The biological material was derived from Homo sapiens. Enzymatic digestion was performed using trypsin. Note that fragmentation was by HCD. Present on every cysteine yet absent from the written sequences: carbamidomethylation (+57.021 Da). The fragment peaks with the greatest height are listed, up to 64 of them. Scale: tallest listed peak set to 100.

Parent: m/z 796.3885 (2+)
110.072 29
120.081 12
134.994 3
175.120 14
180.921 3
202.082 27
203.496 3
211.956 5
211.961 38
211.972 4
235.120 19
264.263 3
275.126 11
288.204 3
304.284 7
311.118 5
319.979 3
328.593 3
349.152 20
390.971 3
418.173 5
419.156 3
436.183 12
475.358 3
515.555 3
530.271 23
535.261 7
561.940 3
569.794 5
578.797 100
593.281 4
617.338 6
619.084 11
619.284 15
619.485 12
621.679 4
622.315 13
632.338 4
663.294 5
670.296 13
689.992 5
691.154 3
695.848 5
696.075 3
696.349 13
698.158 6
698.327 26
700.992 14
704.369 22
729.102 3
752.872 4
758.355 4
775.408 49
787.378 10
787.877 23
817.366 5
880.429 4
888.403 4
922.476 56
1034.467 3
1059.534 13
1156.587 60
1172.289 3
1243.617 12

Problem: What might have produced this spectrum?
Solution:
#1 SNFSPHFASSNQLR 99%

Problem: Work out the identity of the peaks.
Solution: 110.072 = immonium H, 120.081 = immonium F, 175.120 = y1, 202.082 = b2, 235.120 = internal PH, 288.204 = y2, 349.152 = b3, 418.173 = b4-H2O, 419.156 = b4-NH3, 436.183 = b4, 530.271 = y9++, 569.794 = y10-H2O++, 578.797 = y10++, 617.338 = y5, 622.315 = y11++, 670.296 = b6, 695.848 = y12++, 704.369 = y6, 752.872 = y13++, 775.408 = y7, 787.378 = p-H2O++, 787.877 = p-NH3++, 817.366 = b7, 888.403 = b8, 922.476 = y8, 1059.534 = y9, 1156.587 = y10, 1243.617 = y11

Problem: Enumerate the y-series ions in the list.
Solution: y1, y2, y5, y6, y7, y8, y9, y10, y11, y12 and y13.